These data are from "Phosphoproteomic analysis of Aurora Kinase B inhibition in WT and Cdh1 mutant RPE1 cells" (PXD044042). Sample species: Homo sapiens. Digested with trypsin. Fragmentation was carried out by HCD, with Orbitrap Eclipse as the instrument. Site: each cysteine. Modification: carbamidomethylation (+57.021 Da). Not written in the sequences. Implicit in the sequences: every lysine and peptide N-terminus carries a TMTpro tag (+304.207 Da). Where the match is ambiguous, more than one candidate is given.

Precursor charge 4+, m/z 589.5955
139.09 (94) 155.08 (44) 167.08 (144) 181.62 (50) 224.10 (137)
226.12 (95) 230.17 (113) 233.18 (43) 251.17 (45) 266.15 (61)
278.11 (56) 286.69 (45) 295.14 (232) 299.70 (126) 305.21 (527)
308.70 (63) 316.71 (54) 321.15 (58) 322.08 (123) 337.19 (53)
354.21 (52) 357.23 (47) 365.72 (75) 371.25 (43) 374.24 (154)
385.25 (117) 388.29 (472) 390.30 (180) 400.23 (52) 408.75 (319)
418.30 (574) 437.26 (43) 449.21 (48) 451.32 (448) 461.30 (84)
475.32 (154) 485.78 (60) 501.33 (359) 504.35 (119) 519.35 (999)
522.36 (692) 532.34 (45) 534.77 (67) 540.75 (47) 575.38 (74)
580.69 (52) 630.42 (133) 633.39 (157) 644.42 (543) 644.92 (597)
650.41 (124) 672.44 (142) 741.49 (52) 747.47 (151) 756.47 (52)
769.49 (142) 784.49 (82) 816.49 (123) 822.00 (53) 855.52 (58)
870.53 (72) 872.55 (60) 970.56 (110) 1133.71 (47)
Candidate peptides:
  ITPPAAKPGS(ph)PQAK (99%)
Formula: C85[13C]21H179N20[15N]6O30P
Mass error: -0.7 ppm
Explained intensity: 71%
Organism: Homo sapiens
Stretches of unproven order: P3-A5, P8-S10
Ions assigned:
139.09 (94)[none] 155.08 (44)[internal PG] 167.08 (144)[none] 181.62 (50)[none] 224.10 (137)[none]
226.12 (95)[internal PQ] 230.17 (113)[none] 233.18 (43)[none] 251.17 (45)[none] 266.15 (61)[internal PPA]
278.11 (56)[none] 286.69 (45)[none] 295.14 (232)[none] 299.70 (126)[none] 305.21 (527)[tag ion]
308.70 (63)[none] 316.71 (54)[none] 321.15 (58)[none] 322.08 (123)[internal PGS(ph)] 337.19 (53)[internal PPAA]
354.21 (52)[none] 357.23 (47)[none] 365.72 (75)[y4-17^2+] 371.25 (43)[none] 374.24 (154)[y4^2+]
385.25 (117)[none] 388.29 (472)[none] 390.30 (180)[a1] 400.23 (52)[none] 408.75 (319)[y5-98^2+]
418.30 (574)[b1] 437.26 (43)[y6-98^2+] 449.21 (48)[none] 451.32 (448)[y1] 461.30 (84)[none]
475.32 (154)[none] 485.78 (60)[y7-98^2+] 501.33 (359)[b2-18] 504.35 (119)[y2-18] 519.35 (999)[b2]
522.36 (692)[y2] 532.34 (45)[none] 534.77 (67)[y7^2+] 540.75 (47)[none] 575.38 (74)[internal AAK]
580.69 (52)[none] 630.42 (133)[none] 633.39 (157)[y3-17] 644.42 (543)[b7^2+] 644.92 (597)[b7^2+ 13C]
650.41 (124)[y3] 672.44 (142)[internal PAAK] 741.49 (52)[none] 747.47 (151)[y4] 756.47 (52)[none]
769.49 (142)[internal PPAAK] 784.49 (82)[b5] 816.49 (123)[y5-98] 822.00 (53)[none] 855.52 (58)[b6]
870.53 (72)[none] 872.55 (60)[none] 970.56 (110)[y7-98] 1133.71 (47)[none]